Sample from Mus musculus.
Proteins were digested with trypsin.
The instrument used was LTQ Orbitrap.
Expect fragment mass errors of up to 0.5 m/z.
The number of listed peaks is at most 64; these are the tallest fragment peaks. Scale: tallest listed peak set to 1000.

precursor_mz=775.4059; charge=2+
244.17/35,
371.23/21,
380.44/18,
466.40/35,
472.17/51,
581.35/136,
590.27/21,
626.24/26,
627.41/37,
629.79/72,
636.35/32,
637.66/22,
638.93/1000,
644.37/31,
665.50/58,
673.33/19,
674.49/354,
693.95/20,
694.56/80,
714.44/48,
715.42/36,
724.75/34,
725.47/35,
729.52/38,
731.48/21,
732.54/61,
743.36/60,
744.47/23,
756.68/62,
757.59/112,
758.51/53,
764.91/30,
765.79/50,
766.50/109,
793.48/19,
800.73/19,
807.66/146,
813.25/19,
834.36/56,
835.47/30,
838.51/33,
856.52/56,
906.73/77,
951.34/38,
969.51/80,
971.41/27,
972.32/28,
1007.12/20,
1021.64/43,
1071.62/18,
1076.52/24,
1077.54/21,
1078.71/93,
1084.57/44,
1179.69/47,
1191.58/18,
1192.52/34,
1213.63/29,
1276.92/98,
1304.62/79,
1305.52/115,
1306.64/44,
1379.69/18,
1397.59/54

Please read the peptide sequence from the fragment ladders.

Converting the precursor at m/z 775.4059 (2+) to neutral mass gives 1548.797 Da.

We read the y series from the C-terminus, starting from water plus a proton (19.018):
y(n) 466.40: +447.38 = residues not identified by this step
y(n) 581.35: +114.95 = D
y(n) 694.56: +113.21 = L/I
y(n) 807.66: +113.10 = L/I
y(n) 906.73: +99.07 = V
y(n) 1021.64: +114.91 = D
y(n) 1078.71: +57.07 = G
y(n) 1179.69: +100.98 = T
y(n) 1276.92: +97.23 = P
Interval from the last y ion to the full peptide (MH+): 272.88 = maybe C(+57.02) + L/I, or S + W; order not shown

The b-ion series, read from the N-terminus, with a start of 1.007 (one proton):
b(n) 371.23: +370.22 = residues not identified by this step
b(n) 472.17: +100.94 = T
b(n) 644.37: +172.20 = maybe A + T, or D + G; order not shown
b(n) 743.36: +98.99 = V
b(n) 856.52: +113.16 = L/I
b(n) 969.51: +112.99 = L/I
b(n) 1084.57: +115.06 = D
b(n) 1213.63: +129.06 = E
b(n) 1397.59: +183.96 = maybe A + L/I, or P + S; order not shown
From the final b ion to the whole peptide (MH+ minus water): 134.20 = residues not identified by this step

Reading, N- to C-terminus: <gap 272.88>PTGDVLLDE<gap 183.96><gap 134.20> (unresolved stretches are given as masses). L stands for leucine or isoleucine, which have the same mass.

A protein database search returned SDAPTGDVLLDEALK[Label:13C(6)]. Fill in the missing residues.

Gap 272.88 -> SDA (273.096)
Gap 183.96 -> AL (184.121)
Gap 134.20 -> K[Label:13C(6)] (134.115)
The whole peptide comes to 1548.798 Da, against 1548.797 measured.

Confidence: 99%
Annotated peaks: 466.40: y_4 | 581.35: y_5 | 694.56: y_6 | 807.66: y_7 | 906.73: y_8 | 1021.64: y_9 | 1078.71: y_10 | 1179.69: y_11 | 1276.92: y_12 | 638.93: y_12²⁺ | 674.49: y_13²⁺ | 371.23: b_4 | 472.17: b_5 | 644.37: b_7 | 743.36: b_8 | 856.52: b_9 | 969.51: b_10 | 1084.57: b_11 | 1213.63: b_12 | 1397.59: b_14 | 626.24: b_7-H2O | 725.47: b_8-H2O | 838.51: b_9-H2O | 1379.69: b_14-H2O | 766.50: p-H2O²⁺ | 744.47: b_8 M+1